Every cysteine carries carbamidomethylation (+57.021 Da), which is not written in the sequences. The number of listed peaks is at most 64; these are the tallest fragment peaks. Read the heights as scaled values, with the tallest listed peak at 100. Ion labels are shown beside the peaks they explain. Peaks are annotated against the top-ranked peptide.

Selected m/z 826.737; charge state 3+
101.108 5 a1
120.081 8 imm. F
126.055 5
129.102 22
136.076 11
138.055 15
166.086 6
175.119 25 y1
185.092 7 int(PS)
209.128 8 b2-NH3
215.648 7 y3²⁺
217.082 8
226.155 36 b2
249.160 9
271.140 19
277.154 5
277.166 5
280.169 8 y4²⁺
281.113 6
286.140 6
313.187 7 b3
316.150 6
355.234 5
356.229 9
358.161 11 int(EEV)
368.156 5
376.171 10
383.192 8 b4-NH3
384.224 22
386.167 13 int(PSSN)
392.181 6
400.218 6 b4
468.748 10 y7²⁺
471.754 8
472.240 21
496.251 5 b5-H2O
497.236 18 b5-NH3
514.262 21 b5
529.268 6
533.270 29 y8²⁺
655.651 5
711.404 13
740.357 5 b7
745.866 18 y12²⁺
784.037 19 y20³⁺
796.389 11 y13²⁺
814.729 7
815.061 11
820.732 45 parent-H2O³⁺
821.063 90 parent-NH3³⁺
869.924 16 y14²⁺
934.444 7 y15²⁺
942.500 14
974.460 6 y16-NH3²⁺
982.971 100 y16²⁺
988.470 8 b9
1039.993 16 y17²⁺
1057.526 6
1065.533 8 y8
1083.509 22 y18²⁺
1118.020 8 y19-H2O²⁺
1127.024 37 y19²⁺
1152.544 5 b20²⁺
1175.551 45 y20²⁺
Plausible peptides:
- KPSSNPEFTPVNDETFEEVRR (confidence 99%)
Modifications: none | Chemical formula: C107H164N30O38 | Calculated monoisotopic mass: 2477.1823 Da | Residues the ladder does not order: P10-D13, T15-E17, V19-R20

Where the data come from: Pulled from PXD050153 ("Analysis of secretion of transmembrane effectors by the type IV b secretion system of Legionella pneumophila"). The sample under study is from Legionella pneumophila. Peptides were produced with trypsin as the protease. Which instrument and fragmentation? Q Exactive and HCD.